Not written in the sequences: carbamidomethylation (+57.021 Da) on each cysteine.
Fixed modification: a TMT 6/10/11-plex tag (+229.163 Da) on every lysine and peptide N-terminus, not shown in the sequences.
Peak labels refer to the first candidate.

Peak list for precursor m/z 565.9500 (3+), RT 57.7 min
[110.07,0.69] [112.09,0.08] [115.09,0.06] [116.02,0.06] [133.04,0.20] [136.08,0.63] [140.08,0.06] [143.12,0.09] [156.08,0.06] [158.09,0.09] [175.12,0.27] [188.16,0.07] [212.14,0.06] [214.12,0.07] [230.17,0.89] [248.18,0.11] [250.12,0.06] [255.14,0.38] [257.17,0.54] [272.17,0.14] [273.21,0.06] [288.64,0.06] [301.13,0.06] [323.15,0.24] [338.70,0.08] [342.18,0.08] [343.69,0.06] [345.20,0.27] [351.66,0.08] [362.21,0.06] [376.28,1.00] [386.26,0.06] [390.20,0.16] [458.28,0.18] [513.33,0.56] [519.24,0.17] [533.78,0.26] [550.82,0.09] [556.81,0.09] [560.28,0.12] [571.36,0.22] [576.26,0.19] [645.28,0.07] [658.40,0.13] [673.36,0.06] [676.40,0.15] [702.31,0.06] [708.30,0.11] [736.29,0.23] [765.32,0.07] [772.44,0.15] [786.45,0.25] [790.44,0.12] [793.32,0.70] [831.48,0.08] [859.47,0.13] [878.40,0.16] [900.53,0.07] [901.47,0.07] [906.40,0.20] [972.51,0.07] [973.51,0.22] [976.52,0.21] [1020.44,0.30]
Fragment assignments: 376.28 y1, 513.33 y2, 257.17 y2(2+), 676.40 y3, 338.70 y3(2+), 790.44 y4, 390.20 b1, 519.24 b2, 576.26 b3, 736.29 b4, 793.32 b5, 906.40 b6, 1020.44 b7, 362.21 a1, 708.30 a4, 765.32 a5, 878.40 a6, 560.28 parent-NH3(3+), 301.13 int YH, 110.07 imm. H, 133.04 imm. C(cam), 136.08 imm. Y, 230.17 cleaved tag
Call: CEGCGLNYHK (confidence 99%)
Chemical formula: C66[13C]8H116N18[15N]2O21S2; Monoisotopic mass: 1694.8274 Da; Share of listed intensity explained: 60%; Bond coverage: 9 of 9; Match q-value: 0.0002

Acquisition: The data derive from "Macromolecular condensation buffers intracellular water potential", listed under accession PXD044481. The sample was obtained from Mus musculus. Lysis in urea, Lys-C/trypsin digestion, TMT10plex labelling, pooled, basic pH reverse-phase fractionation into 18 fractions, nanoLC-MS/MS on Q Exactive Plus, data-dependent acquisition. Sample details: material: primary lung fibroblasts; tmt channels: control, hypoosmotic, hyperosmotic, low temperature, high temperature (duplicates) mixed in one run. Proteins were cut into peptides with trypsin. The fragments were produced by HCD.